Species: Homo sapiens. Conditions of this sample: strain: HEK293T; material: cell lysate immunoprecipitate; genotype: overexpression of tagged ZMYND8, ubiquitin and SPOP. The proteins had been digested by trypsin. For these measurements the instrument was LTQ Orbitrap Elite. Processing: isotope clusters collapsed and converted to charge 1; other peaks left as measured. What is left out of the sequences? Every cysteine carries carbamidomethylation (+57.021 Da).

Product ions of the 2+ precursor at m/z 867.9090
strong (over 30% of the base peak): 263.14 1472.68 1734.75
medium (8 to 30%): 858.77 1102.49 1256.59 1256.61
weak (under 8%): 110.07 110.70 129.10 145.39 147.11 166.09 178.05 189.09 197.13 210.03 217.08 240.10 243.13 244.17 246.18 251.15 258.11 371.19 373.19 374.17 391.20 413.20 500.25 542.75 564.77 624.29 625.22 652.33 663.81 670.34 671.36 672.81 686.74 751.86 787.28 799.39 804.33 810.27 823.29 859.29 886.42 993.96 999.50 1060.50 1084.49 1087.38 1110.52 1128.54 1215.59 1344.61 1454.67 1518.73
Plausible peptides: {"SEPVKEESSELEQPF": 0.99}
Modified residues: none | Molecular formula: C75H115N17O30 | Calculated mass: 1733.7996 Da | Precursor mass error: +2.2 ppm
Labelled peaks: 166.09 y1 | 189.09 a2 | 197.13 int. PV | 217.08 b2 | 240.10 int. EQ-H2O | 243.13 int. EL | 258.11 int. EQ | 263.14 y2 | 371.19 int. LEQ | 373.19 y3-H2O | 374.17 y3-NH3 | 391.20 y3 | 413.20 b4 | 542.75 b10-H2O 2+ | 652.33 b6-H2O | 663.81 b12-H2O 2+ | 670.34 b6 | 672.81 b12 2+ | 799.39 b7 | 886.42 b8 | 1084.49 b10-H2O | 1102.49 b10 | 1215.59 b11 | 1344.61 b12 | 1454.67 b13-H2O | 1472.68 b13 | 1518.73 y13